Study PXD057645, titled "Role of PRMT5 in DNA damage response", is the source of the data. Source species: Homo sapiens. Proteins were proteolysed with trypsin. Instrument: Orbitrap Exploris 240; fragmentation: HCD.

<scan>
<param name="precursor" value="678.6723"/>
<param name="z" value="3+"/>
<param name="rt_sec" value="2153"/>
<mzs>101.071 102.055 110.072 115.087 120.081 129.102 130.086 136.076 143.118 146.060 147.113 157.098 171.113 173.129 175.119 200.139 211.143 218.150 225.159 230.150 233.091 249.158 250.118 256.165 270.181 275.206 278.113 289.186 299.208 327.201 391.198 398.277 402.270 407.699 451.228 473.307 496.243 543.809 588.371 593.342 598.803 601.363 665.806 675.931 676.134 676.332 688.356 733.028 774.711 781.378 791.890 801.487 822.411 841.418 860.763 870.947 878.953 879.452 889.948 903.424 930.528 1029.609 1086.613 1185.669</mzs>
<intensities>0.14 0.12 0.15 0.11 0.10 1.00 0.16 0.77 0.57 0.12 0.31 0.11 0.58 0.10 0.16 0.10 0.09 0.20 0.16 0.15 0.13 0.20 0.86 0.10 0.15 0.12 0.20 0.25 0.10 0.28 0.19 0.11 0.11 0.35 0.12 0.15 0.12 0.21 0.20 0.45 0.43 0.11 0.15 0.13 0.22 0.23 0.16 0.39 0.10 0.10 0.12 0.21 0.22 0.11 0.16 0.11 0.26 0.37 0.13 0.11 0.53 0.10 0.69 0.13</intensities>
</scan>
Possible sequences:
* NYLWREENAEQQALAAK (0.99)
Elemental formula: C89H136N26O29
Matched intensity: 40%
Precursor neutral mass: 2032.995 Da
Residues whose order the peaks leave open: N1-Y2, W4-Q11
Fragment ions: imm Q (101.071) | imm E (102.055) | y1-H2O (129.102) | y1-NH3 (130.086) | imm Y (136.076) | y1 (147.113) | y2-H2O (200.139) | y2 (218.150) | a2 (250.118) | ALA internal (256.165) | b2 (278.113) | y3 (289.186) | ALAA internal (327.201) | b3 (391.198) | y4 (402.270) | y5 (473.307) | y6 (601.363) | y14++ (822.411) | y15++ (878.953) | y15++ iso1 (879.452)